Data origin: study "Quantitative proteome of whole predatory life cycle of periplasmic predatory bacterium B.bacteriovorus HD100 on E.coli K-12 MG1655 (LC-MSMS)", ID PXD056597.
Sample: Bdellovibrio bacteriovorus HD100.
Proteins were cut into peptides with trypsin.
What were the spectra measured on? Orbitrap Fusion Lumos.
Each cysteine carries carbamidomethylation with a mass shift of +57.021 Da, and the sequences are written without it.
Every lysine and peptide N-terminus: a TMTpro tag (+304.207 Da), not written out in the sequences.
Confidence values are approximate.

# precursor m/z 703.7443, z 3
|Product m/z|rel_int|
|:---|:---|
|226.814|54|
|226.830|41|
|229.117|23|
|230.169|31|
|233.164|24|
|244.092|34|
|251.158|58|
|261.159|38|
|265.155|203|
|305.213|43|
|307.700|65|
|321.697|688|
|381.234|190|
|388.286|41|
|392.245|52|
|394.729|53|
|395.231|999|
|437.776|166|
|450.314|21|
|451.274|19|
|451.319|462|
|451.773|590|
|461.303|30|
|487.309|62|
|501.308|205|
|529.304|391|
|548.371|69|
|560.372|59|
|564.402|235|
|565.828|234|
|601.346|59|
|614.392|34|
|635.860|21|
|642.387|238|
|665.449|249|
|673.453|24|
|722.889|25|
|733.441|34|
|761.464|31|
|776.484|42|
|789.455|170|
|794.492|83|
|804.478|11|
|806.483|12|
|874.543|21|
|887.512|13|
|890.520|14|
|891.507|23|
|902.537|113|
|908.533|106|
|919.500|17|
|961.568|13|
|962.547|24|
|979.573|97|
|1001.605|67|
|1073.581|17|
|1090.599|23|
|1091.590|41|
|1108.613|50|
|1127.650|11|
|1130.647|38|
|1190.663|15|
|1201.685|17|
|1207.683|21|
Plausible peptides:
1. SHLFLVEANETLK - 99%
PTMs: only the fixed ones; Calculated monoisotopic mass: 2108.2127 Da; Precursor mass error: -0.8 ppm; Share of listed intensity explained: 84%; Bonds covered: 12 of 12; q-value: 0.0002; Protein match: Adventurous gliding motility protein U (agmU, Q6MMZ1); Position in protein: 336-348; Order not fixed by the main ion series: none
Peak annotations: y1 451.319; y2 564.402; y3 665.449; y4 794.492; y5 908.533; y6 979.573; y7 1108.613; y8 1207.683; b1 392.245; b2 529.304; b2^2 265.155; b3 642.387; b3^2 321.697; b4 789.455; b4^2 395.231; b5 902.537; b5^2 451.773; b6 1001.605; b6^2 501.308; b7 1130.647; b7^2 565.828; b8 1201.685; b8^2 601.346; b10^2 722.889; y4-H2O 776.484; y5-H2O 890.520; y5-NH3 891.507; y6-H2O 961.568; y6-NH3 962.547; y7-H2O 1090.599; y7-NH3 1091.590; y8-NH3 1190.663; a3 614.392; a4 761.464; a5 874.543; int. VE 229.117; int. LF-CO 233.164; int. NE 244.092; int. LF 261.159; whole tag 305.213